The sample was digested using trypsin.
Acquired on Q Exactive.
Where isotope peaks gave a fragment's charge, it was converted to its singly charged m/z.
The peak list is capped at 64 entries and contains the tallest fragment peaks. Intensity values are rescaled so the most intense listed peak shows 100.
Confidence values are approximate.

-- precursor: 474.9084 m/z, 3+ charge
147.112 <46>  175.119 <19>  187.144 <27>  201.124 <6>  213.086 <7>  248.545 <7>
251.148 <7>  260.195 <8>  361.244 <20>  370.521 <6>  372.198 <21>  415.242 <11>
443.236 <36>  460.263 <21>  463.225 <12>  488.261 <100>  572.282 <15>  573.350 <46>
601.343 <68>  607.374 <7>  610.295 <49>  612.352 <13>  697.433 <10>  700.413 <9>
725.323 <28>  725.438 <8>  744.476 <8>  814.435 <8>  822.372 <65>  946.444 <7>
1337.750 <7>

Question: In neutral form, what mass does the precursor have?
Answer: Subtract 1.00728 from the m/z and multiply the result by 3: 1421.703 Da.

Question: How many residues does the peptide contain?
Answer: Length: 12 residues.

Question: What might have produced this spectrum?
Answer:
1. RPSFIPDFNSSR, almost certain, 99%

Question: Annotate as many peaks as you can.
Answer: y1 = 175.119 | internal PD = 213.086 | a4 = 460.263 | y4 = 463.225 | b4 = 488.261 | b10-H2O(2+) = 572.282 | a5 = 573.350 | b5 = 601.343 | y5 = 610.295 | y6 = 725.323 | y7 = 822.372

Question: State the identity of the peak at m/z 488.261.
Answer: For m/z 488.261, the assignment is b4: the first 4 residues (RPSF), charge 1+.

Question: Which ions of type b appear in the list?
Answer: b4 and b5.

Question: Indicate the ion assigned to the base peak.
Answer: m/z 488.261: b4, the first 4 residues (RPSF), charge 1+.

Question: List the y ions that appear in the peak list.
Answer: y1, y4, y5, y6 and y7.